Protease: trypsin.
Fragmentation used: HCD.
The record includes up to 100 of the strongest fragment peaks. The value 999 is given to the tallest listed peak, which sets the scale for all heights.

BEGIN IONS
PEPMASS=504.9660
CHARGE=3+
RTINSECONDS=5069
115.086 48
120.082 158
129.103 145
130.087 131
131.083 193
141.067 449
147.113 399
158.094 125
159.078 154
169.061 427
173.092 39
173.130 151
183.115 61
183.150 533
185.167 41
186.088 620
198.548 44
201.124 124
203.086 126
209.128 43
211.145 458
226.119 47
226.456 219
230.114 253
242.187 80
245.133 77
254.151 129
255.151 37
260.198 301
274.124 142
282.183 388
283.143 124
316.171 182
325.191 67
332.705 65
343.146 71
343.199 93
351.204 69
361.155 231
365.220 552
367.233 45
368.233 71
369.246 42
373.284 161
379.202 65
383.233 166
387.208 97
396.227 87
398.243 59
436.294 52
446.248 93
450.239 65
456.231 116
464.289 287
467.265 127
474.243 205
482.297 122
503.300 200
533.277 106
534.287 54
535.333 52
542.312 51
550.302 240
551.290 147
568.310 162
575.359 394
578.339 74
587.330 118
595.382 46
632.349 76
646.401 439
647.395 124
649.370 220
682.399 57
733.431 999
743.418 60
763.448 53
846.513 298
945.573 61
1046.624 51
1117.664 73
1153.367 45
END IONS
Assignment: ANPLATVLSAAMLLK
Est. probability: 0.99
Mods: none | Elemental formula: C68H121N17O19S | Error: +1.1 ppm | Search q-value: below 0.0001 | Observed mass: 1511.876 Da
Annotated peaks:
mz,ion
129.103,y1-H2O
130.087,y1-NH3
131.083,internal-SA-CO
141.067,internal-SA-H2O
147.113,y1
158.094,a2
159.078,internal-SA
169.061,b2-NH3
173.092,internal-AT
173.130,internal-TV-CO
183.115,internal-TV-H2O
183.150,internal-PL-CO
186.088,b2
201.124,internal-TV
203.086,internal-AM
211.145,internal-PL
230.114,internal-SAA
242.187,y2-H2O
245.133,internal-ML
260.198,y2
274.124,internal-AAM
282.183,internal-PLA
283.143,b3
316.171,internal-AML
343.199,internal-LSAA
361.155,internal-SAAM
368.233,a4
373.284,y3
379.202,b4-NH3
383.233,internal-PLAT
387.208,internal-AAML
396.227,b4
450.239,b5-NH3
464.289,y9-H2O^2+
467.265,b5
482.297,internal-PLATV
550.302,b6-H2O
551.290,b6-NH3
568.310,b6
575.359,y5
595.382,internal-PLATVL
646.401,y6
649.370,b7-H2O
733.431,y7
763.448,b8-NH3
846.513,y8
945.573,y9
1046.624,y10
1117.664,y11